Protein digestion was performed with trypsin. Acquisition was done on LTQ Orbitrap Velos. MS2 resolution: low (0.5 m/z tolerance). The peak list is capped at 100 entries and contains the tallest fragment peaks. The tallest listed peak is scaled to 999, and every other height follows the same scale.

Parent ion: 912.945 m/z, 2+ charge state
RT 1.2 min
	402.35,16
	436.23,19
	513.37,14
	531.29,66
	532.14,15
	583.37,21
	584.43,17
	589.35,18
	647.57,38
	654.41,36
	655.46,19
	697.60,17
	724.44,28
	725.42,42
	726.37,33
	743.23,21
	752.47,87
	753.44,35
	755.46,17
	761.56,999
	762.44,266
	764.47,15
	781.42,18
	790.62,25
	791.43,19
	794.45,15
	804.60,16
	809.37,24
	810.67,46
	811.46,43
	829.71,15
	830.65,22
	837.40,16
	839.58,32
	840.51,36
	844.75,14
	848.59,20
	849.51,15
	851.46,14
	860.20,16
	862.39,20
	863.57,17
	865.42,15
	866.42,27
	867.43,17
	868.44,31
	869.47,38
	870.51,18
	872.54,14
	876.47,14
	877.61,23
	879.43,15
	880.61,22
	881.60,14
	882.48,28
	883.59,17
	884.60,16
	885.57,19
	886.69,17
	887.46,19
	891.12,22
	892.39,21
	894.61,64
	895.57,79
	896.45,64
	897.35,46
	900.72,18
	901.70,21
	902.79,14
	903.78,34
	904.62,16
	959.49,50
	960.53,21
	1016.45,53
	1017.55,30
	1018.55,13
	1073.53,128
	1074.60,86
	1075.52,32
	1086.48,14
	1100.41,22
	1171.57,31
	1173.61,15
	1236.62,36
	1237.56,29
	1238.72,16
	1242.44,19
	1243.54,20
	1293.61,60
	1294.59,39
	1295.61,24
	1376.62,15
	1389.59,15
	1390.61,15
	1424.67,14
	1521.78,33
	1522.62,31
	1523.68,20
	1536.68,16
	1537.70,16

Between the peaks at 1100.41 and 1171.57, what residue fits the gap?
Delta = 71.16; match: alanine (A) (residue mass 71.04).

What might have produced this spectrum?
{"FGVPMGYGGPHAAFFAAK": "99%"}

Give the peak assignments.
{"583.37": "y5+", "654.41": "y6+", "655.46": "y6+ isotope", "724.44": "a7+", "725.42": "y7+", "752.47": "b7+", "753.44": "b7+ isotope", "761.56": "y15++", "809.37": "b8+", "839.58": "y17++", "866.42": "b9+", "867.43": "b9+ isotope", "959.49": "y9+", "960.53": "y9+ isotope", "1016.45": "y10+", "1017.55": "y10+ isotope", "1073.53": "y11+", "1074.60": "y11+ isotope", "1100.41": "b11+", "1171.57": "b12+", "1236.62": "y12+", "1237.56": "y12+ isotope", "1293.61": "y13+", "1294.59": "y13+ isotope", "1521.78": "y15+", "1522.62": "y15+ isotope"}

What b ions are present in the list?
b7, b8, b9, b11 and b12.

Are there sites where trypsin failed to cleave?
Count: 0.

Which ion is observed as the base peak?
The peak at m/z 761.56 belongs to y15++, i.e. the last 15 residues (PMGYGGPHAAFFAAK), charge 2+.